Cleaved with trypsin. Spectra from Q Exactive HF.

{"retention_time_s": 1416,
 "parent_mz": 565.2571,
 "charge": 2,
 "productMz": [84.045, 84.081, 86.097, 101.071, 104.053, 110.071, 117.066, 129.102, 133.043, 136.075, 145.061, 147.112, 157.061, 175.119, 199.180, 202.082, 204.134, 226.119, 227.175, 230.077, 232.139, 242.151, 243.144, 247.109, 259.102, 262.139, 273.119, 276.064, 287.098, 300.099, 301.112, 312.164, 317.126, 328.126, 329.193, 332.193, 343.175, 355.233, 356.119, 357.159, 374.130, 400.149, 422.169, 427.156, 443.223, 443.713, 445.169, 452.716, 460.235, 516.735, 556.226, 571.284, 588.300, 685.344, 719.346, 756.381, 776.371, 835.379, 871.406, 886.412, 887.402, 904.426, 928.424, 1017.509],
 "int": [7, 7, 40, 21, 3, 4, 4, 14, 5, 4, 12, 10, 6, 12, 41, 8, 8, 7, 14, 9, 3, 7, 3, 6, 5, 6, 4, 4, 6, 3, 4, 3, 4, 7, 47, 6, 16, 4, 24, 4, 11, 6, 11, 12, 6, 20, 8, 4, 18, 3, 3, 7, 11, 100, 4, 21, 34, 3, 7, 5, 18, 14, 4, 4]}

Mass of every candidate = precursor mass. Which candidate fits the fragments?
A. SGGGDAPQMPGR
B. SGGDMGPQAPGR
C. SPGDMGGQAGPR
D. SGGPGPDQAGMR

Answer: A (SGGGDAPQMPGR).

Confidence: 0.99
Peak identities:
imm(Q-NH3)	84.05
imm(Q)	101.07
imm(M)	104.05
a2	117.07
b2	145.06
y1	175.12
b3	202.08
PQ internal	226.12
GGD internal	230.08
y2	232.14
b4	259.10
GGGD internal	287.10
GGDA internal	301.11
y3-NH3	312.16
y3	329.19
y6++	343.18
b5-H2O	356.12
PQM internal	357.16
b5	374.13
b6-H2O	427.16
b6	445.17
y4	460.24
y6	685.34
y7	756.38
y8	871.41
y9	928.42